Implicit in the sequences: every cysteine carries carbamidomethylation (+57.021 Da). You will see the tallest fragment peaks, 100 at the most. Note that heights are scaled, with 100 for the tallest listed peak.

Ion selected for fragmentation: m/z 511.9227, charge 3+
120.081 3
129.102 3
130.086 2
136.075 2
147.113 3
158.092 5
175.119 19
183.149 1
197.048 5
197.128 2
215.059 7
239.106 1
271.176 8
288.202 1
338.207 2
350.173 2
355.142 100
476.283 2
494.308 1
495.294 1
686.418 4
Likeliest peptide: VQTGEEGM(+15.99)PLSTIR
Match confidence: 0.90
Other candidates: none in contention
Modified residues: oxidation on M8 | Precursor mass error: -2.7 ppm | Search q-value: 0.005 | Neutral mass: 1532.746 Da | Order taken from the database: V1-M8, P9-L10, S11-T12
Identified fragments: 175.119: y1; 271.176: y2-NH3; 158.092: y1-NH3; 686.418: y6; 476.283: y4; 288.202: y2

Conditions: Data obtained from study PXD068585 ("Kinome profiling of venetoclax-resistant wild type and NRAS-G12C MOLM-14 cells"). Species of origin: Homo sapiens. Sample details: strain: MOLM-14; material: cells; genotype: NRAS G12C; extract: multiplexed kinase inhibitor bead enrichment. The peptides come from proteins digested with trypsin. Acquired on Q Exactive HF with HCD.